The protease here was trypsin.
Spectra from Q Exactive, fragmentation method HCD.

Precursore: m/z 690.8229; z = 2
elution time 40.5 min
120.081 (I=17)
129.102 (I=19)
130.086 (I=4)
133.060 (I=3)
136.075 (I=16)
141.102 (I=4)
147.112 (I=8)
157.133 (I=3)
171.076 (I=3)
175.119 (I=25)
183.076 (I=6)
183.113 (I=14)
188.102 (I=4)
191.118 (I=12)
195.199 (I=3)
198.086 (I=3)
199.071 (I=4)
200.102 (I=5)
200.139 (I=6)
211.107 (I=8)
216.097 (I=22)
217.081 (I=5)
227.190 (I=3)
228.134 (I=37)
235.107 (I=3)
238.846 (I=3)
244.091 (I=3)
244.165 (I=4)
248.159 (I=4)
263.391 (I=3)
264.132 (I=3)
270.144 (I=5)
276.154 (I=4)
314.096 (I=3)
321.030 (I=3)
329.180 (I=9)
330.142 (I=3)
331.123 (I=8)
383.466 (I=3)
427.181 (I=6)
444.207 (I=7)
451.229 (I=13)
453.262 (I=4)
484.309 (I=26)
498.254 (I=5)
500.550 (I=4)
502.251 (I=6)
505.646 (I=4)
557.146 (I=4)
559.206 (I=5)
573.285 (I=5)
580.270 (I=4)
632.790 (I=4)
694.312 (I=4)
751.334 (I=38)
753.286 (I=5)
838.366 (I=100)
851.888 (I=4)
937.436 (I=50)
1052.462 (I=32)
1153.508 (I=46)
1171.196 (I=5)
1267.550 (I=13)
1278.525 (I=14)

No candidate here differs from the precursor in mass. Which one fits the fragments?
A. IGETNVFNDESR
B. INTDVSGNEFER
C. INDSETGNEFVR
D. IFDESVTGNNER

INTDVSGNEFER, listed as B. Tally of matched b and y ions: 2 for A, 13 for B, 4 for C and 2 for D.

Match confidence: 0.99
Fragment matches: 120.081 (imm. F) | 175.119 (y(1)) | 188.102 (int. NT-CO) | 198.086 (int. NT-H2O) | 199.071 (int. TD-H2O) | 200.139 (a(2)) | 211.107 (b(2)-NH3) | 216.097 (int. NT) | 217.081 (int. TD) | 228.134 (b(2)) | 244.091 (int. NE) | 329.180 (b(3)) | 331.123 (int. NTD) | 427.181 (b(4)-NH3) | 444.207 (b(4)) | 451.229 (y(3)) | 580.270 (y(4)) | 694.312 (y(5)) | 751.334 (y(6)) | 838.366 (y(7)) | 937.436 (y(8)) | 1052.462 (y(9)) | 1153.508 (y(10)) | 1267.550 (y(11))